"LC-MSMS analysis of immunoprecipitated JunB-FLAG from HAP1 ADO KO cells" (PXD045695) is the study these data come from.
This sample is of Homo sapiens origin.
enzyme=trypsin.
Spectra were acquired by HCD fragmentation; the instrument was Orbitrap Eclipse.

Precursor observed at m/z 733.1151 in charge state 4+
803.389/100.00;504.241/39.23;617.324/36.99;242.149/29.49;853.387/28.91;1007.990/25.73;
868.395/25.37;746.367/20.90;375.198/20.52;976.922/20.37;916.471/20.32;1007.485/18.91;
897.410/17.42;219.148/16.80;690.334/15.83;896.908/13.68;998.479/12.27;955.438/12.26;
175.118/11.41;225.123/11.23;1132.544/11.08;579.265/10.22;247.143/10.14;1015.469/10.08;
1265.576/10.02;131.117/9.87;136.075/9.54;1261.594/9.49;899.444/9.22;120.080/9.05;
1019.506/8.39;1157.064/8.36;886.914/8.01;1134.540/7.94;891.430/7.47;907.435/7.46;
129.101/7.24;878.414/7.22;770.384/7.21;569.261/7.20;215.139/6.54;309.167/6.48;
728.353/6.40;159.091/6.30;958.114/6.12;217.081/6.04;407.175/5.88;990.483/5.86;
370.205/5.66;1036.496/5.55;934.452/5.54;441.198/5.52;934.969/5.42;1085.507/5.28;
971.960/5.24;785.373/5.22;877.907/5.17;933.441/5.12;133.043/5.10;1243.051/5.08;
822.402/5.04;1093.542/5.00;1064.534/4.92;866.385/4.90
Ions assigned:
  175.118 y1
  215.139 internal-TL
  217.081 internal-ES
  225.123 b2-NH3
  242.149 b2
  309.167 y5++
  370.205 b3
  375.198 y3
  504.241 y4
  617.324 y5
  728.353 y6-H2O
  746.367 y6
  785.373 y7-H2O
  803.389 y7
  899.444 b16++
  916.471 y8
  934.452 b17-NH3++
  998.479 b18-H2O++
  1007.485 b18++
  1007.990 b18++ 13C
  1132.544 y10
  1157.064 b21++
  1261.594 y11
Best candidate: LQQSLESSSHKTQTLESELGELEAER
Match probability: 0.90
PTMs: none; Elemental formula: C121H201N35O49; Calculated monoisotopic mass: 2928.4312 Da; Error: +0.0 ppm; Share of listed intensity explained: 53%; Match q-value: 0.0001; Protein: Protein Daple (CCDC88C, Q9P219); Location: 771-796; Taxon: Homo sapiens